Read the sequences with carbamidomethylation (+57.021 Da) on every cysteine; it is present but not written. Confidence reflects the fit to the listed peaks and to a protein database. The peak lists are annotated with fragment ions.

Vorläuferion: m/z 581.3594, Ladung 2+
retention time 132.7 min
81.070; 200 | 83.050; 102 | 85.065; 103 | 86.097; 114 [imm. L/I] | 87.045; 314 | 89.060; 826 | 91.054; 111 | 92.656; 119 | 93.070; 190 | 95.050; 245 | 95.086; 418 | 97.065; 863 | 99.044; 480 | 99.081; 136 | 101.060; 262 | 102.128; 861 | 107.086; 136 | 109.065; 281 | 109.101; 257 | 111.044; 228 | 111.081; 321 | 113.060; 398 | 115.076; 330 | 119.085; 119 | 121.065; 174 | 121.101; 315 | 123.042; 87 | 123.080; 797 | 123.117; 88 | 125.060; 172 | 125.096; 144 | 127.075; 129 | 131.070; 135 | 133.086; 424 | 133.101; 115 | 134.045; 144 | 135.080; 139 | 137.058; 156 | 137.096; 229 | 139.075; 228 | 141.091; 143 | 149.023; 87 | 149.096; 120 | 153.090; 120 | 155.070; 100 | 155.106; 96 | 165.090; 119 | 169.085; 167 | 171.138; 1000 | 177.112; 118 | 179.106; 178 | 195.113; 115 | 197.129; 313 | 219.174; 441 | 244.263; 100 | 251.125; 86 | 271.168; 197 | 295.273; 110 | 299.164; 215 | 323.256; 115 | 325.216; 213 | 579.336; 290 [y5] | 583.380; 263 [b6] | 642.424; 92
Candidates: {"GLSVIIPHVAR": "tentative, 60%", "something else": "tentative, 40%"}
Neutral mass: 1160.704 Da

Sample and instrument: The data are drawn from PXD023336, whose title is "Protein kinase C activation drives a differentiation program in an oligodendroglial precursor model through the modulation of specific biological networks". The sample under study is from Homo sapiens. Experimental condition: strain: MO3.13 oligodendroglial cell line; material: cells; treatment: untreated control; medium: DMEM high glucose with 10% FBS. enzyme=trypsin. Instrument = Q Exactive; fragmentation = HCD.